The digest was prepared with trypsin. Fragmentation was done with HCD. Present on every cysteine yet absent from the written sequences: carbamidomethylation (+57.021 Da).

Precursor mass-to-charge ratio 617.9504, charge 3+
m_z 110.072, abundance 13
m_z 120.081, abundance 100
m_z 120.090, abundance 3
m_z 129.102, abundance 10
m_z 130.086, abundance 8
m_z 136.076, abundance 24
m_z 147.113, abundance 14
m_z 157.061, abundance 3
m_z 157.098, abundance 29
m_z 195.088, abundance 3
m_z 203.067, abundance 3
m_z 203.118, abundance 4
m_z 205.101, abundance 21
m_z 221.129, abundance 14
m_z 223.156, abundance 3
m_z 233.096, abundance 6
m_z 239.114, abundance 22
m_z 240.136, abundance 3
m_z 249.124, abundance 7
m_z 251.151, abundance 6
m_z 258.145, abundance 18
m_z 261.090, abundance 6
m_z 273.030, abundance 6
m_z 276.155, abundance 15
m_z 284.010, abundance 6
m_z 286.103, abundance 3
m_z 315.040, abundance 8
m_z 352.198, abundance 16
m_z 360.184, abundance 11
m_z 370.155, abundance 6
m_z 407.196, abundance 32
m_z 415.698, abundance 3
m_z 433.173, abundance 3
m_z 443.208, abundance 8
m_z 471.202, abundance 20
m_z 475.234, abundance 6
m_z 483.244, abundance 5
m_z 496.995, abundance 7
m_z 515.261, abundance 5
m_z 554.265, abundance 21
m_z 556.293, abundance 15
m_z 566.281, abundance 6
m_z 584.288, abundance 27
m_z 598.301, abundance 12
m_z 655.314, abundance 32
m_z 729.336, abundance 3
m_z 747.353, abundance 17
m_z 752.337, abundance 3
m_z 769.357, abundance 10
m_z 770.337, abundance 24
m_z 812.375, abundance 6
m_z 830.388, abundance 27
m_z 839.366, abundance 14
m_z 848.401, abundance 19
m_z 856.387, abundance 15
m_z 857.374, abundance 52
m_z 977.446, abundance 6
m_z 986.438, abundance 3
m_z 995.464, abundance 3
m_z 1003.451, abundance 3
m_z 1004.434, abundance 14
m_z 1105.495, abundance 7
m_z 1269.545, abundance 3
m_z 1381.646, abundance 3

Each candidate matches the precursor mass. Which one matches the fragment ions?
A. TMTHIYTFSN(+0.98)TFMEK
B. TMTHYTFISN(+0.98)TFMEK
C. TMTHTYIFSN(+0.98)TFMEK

Answer: A
Per candidate, the matched b and y ions number 16 for A, 11 for B and 13 for C.

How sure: high, 98%
Peak identities: F immonium = 120.081; y7 = 857.374; y5 = 655.314; y3 = 407.196; b7-H2O = 830.388; b5 = 584.288; y6 = 770.337; Y immonium = 136.076; internal TH = 239.114; y4 = 554.265; a2 = 205.101; b4 = 471.202; b7 = 848.401; y2-H2O = 258.145; b6 = 747.353; internal THI = 352.198; a5 = 556.293; y2 = 276.155; y8 = 1004.434; internal TF-CO = 221.129; y7-H2O = 839.366; y1 = 147.113; H immonium = 110.072; y1-H2O = 129.102; y1-NH3 = 130.086; a4 = 443.208; internal TF = 249.124; y9 = 1105.495; b2 = 233.096; internal HI = 251.151; b5-H2O = 566.281; internal MTH = 370.155; b8-H2O = 977.446; internal ME = 261.090; internal THIY = 515.261; b7-H2O++ = 415.698; b8 = 995.464; internal HI-CO = 223.156; internal SN(+0.98) = 203.067; b6-H2O = 729.336; y8-H2O = 986.438; y6-H2O = 752.337; y11 = 1381.646